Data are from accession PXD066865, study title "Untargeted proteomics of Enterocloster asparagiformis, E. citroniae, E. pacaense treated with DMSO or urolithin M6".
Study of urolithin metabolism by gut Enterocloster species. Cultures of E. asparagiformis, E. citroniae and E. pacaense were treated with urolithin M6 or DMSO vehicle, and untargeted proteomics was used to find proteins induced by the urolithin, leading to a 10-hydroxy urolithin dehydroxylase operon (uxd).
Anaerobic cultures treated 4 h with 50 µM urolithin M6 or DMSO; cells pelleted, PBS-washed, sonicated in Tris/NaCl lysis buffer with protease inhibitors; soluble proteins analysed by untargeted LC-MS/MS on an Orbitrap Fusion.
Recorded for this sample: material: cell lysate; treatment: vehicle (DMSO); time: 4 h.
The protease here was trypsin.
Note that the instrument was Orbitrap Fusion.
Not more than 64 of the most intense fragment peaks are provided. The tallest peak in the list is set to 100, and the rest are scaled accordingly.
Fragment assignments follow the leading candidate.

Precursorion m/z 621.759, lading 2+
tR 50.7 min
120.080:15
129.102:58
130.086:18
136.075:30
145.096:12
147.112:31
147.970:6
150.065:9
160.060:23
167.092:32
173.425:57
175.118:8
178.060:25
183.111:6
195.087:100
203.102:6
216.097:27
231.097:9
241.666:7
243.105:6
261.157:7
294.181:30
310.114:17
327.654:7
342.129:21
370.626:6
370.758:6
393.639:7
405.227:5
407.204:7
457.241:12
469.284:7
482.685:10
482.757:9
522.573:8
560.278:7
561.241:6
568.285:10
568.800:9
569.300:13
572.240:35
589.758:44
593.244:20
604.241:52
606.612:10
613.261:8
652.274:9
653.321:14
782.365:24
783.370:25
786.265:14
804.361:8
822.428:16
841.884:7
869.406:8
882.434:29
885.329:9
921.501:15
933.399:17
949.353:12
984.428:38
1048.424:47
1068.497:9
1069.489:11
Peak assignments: 147.112 = y1; 294.181 = y2; 457.241 = y3; 804.361 = y6; 933.399 = y7; 1048.424 = y8; 593.244 = y9++; 195.087 = b2; 310.114 = b3; 786.265 = b7; 393.639 = b7++; 129.102 = y1-H2O; 130.086 = y1-NH3; 869.406 = y7-CH4SO; 984.428 = y8-CH4SO; 885.329 = b8-CH4SO; 167.092 = a2; 589.758 = prec-CH4SO++; 120.080 = immonium F; 136.075 = immonium Y
Top candidate: GHDEAM[+15.9949]EYFK 0.99
Modifications: oxidation on M6 | Theoretical neutral mass: 1241.5023 Da | Share of listed intensity explained: 47% | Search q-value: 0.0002 | Residues the ladder does not order: A5-E7